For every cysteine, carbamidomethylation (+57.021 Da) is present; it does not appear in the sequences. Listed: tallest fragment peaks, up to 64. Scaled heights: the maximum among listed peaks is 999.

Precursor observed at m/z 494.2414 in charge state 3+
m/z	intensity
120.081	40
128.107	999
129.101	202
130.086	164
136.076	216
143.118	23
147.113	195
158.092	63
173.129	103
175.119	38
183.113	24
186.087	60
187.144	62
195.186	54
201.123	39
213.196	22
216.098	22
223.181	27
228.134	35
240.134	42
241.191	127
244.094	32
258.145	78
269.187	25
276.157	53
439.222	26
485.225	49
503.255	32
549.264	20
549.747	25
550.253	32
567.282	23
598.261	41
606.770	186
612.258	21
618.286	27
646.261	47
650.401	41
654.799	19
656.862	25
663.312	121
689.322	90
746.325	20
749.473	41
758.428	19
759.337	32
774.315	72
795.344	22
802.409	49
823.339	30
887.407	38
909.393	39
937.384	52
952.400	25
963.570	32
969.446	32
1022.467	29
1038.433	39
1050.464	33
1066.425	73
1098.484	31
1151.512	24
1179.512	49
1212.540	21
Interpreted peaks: 147.113 (y1 +K); 276.157 (y2 +E); 439.222 (y3 +Y); 567.282 (y4 +Q); 969.446 (y7 +MRD); 485.225 (y7^2); 1098.484 (y8 +E); 549.747 (y8^2); 1212.540 (y9 +N); 606.770 (y9^2); 663.312 (y10^2 +L); 269.187 (b2 +(ac)-IL); 129.101 (y1-H2O); 130.086 (y1-NH3); 258.145 (y2-H2O); 549.264 (y4-H2O); 550.253 (y4-NH3); 598.261 (y9-NH3^2); 654.799 (y10-NH3^2); 128.107 (a1); 241.191 (a2); 216.098 (int. NE-CO); 228.134 (int. LN); 244.094 (int. NE); 136.076 (imm. Y)
Rank 1: (ac)-ILNEMRDQYEK (fairly high, 90%)
Theoretical neutral mass: 1479.7028 Da
Explained intensity: 63%
Backbone bonds with an ion: 8 of 10
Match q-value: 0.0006
Neutral mass: 1479.702 Da

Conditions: Biological source: Homo sapiens. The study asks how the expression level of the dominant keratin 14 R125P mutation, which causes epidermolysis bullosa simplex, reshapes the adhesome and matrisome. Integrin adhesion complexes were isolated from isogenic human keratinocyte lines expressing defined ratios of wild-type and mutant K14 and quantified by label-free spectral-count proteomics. Experimental condition: material: integrin adhesion complexes from keratinocytes; time: 72 h culture; extract: DTBP-crosslinked integrin adhesion complex isolation, in-gel trypsin digestion. Proteins were subjected to digestion with trypsin. Instrument = Q Exactive HF.